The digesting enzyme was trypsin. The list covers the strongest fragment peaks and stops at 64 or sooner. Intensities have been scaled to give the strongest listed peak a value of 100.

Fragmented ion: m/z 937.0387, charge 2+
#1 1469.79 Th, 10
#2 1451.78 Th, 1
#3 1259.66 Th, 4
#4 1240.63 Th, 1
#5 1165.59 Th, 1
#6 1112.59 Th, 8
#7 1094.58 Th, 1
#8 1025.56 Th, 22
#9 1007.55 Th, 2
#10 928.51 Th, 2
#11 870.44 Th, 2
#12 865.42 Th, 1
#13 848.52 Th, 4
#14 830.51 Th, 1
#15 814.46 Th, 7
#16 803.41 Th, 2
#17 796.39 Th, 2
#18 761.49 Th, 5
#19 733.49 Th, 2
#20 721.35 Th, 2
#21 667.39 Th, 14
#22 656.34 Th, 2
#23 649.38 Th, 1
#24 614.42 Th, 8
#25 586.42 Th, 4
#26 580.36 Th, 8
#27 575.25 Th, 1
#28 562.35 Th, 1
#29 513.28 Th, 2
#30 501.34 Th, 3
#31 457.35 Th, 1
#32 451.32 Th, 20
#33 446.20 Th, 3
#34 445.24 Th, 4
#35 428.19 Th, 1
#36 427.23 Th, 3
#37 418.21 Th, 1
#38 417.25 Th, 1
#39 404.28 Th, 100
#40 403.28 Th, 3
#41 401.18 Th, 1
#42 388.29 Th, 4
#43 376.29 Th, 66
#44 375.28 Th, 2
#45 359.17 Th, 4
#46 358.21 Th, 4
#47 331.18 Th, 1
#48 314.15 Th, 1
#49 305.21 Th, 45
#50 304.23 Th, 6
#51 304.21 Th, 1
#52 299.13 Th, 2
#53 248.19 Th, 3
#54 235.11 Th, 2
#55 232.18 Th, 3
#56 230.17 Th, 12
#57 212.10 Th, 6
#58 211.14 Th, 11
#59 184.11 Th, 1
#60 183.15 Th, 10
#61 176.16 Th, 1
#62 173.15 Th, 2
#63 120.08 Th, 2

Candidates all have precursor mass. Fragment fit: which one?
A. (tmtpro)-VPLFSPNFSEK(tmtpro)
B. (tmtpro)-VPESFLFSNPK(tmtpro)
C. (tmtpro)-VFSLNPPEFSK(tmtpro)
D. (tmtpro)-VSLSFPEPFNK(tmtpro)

The peptide is (tmtpro)-VPLFSPNFSEK(tmtpro) (A).

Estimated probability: 99%
Identified fragments: b1 404.28 | a1 376.29 | cleaved tag 305.21 | y6 1025.56 | y1 451.32 | y3 667.39 | internal-PL 211.14 | y10 1469.79 | internal-PL-CO 183.15 | y7 1112.59 | y2 580.36 | b3 614.42 | y4 814.46 | internal-PN 212.10 | b4 761.49 | internal-PLFS 445.24 | internal-PLF 358.21 | b5 848.52 | internal-PNF 359.17 | y8 1259.66 | a3 586.42 | internal-FSPN 446.20 | b2 501.34 | imm F 120.08 | y5 928.51 | a4 733.49 | y6^2 513.28 | internal-FS 235.11 | internal-PLFSPN 656.34 | y6-H2O 1007.55 | internal-SPN 299.13 | y2-H2O 562.35 | b5-H2O 830.51 | internal-PNFSE 575.25 | y7-H2O 1094.58 | internal-PN-CO 184.11 | y3-H2O 649.38 | y10-H2O 1451.78